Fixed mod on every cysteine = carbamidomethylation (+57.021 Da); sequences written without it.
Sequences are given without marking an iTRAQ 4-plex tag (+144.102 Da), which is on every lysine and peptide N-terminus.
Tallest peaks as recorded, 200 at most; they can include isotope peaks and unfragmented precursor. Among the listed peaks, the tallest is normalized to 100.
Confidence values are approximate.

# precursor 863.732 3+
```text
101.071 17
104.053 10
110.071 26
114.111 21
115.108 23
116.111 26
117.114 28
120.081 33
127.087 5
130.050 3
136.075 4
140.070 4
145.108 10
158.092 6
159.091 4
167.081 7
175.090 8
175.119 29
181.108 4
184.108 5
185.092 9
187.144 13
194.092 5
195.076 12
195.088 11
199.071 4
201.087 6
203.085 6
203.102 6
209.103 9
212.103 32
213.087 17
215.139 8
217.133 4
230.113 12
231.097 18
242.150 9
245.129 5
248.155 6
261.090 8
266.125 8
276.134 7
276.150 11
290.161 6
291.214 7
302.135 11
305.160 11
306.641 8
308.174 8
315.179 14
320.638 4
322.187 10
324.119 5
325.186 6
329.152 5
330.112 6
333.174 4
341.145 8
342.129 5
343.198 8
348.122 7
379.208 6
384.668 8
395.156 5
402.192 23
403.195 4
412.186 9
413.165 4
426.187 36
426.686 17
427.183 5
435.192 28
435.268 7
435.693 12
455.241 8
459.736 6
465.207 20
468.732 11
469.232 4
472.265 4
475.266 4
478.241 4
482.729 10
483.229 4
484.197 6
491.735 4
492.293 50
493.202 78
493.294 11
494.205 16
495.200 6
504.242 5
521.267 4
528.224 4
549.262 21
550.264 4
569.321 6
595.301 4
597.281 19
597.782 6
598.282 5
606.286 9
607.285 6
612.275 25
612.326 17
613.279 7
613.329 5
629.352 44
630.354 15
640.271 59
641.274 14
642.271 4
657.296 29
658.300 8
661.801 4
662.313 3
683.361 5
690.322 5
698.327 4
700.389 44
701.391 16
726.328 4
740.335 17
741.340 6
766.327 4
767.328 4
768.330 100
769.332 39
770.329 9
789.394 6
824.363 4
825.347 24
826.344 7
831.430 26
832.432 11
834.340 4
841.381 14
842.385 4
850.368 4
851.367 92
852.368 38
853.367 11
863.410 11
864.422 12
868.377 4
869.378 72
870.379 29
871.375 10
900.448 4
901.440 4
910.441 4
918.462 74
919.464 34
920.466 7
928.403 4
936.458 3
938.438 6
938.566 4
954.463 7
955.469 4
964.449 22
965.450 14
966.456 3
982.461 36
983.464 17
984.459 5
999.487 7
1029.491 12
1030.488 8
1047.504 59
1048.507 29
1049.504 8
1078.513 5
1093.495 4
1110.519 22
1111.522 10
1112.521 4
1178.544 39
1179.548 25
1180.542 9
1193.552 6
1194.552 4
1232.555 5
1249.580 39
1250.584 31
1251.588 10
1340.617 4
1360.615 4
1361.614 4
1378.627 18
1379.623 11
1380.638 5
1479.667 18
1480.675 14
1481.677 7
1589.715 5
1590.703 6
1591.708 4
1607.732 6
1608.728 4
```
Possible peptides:
1. MGCFQTLQTEAMESMAHGLFR [99%]
Theoretical neutral mass: 2588.1766 Da
Bond coverage: 20 of 20
Protein match: Dynein axonemal heavy chain 2 (Dnah2, P0C6F1)
Residues: 1284-1304
Peak annotations: 101.071 = Q immonium, 104.053 = M immonium, 110.071 = H immonium, 114.111 = tag reporter, 115.108 = tag reporter, 116.111 = tag reporter, 117.114 = tag reporter, 120.081 = F immonium, 145.108 = whole tag, 158.092 = y1-17, 175.090 = AM-28 internal, 175.119 = y1, 181.108 = AH-28 internal, 187.144 = TL-28 internal, 195.088 = HG internal, 201.087 = EA internal, 203.085 = AM internal, 203.102 = TE-28 internal, 209.103 = AH internal, 212.103 = QT-18 internal, 213.087 = TE-18 internal, 215.139 = TL internal, 230.113 = QT internal, 231.097 = TE internal, 242.150 = LQ internal, 248.155 = a1, 261.090 = ME internal, 266.125 = AHG internal, 276.134 = FQ internal, 276.150 = b1, 302.135 = TEA internal, 305.160 = y2-17, 308.174 = HGL internal, 315.179 = y5^2, 322.187 = y2, 325.186 = QTL-18 internal, 330.112 = MES-18 internal, 333.174 = b2, 343.198 = QTL internal, 348.122 = MES internal, 379.208 = AHGL internal, 435.268 = y3, 455.241 = HGLF internal, 459.736 = y8^2, 465.207 = a3, 475.266 = y4-17, 492.293 = y4, 493.202 = b3, 493.294 = y4 iso1, 494.205 = b3 iso1, 612.275 = a4, 612.326 = y5-17, 613.279 = a4 iso1, 613.329 = y5-17 iso1, 629.352 = y5, 630.354 = y5 iso1, 640.271 = b4, 641.274 = b4 iso1, 683.361 = y6-17, 700.389 = y6, 701.391 = y6 iso1, 740.335 = y13^2, 768.330 = b5, 769.332 = b5 iso1, 770.329 = b5 iso2, 831.430 = y7, 832.432 = y7 iso1, 841.381 = a6, 842.385 = a6 iso1, 851.367 = b6-18, 852.368 = b6-18 iso1, 853.367 = b6-18 iso2, 869.378 = b6, 870.379 = b6 iso1, 871.375 = b6 iso2, 900.448 = y8-18, 901.440 = y8-17, 918.462 = y8, 919.464 = y8 iso1, 920.466 = y8 iso2, 954.463 = a7, 955.469 = a7 iso1, 964.449 = b7-18, 965.450 = b7-18 iso1, 966.456 = b7-18 iso2, 982.461 = b7, 983.464 = b7 iso1, 984.459 = b7 iso2, 1029.491 = y9-18, 1030.488 = y9-18 iso1, 1047.504 = y9, 1048.507 = y9 iso1, 1049.504 = y9 iso2, 1093.495 = b8-17, 1110.519 = b8, 1111.522 = b8 iso1, 1112.521 = b8 iso2, 1178.544 = y10, 1179.548 = y10 iso1, 1180.542 = y10 iso2, 1193.552 = b9-18, 1194.552 = b9-18 iso1, 1232.555 = y11-17, 1249.580 = y11, 1250.584 = y11 iso1, 1251.588 = y11 iso2, 1340.617 = b10, 1360.615 = y12-18, 1361.614 = y12-18 iso1, 1378.627 = y12, 1379.623 = y12 iso1, 1380.638 = y12 iso2, 1479.667 = y13, 1480.675 = y13 iso1, 1481.677 = y13 iso2, 1589.715 = y14-18, 1590.703 = y14-17, 1591.708 = y14-17 iso1, 1607.732 = y14, 1608.728 = y14 iso1

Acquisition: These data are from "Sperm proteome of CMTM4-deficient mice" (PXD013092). Species sampled: Mus musculus. Conditions of this sample: material: sperm; itraq mix: Cmtm4 knockout and wild type. Digestion was done with trypsin. MS/MS acquired on Q Exactive.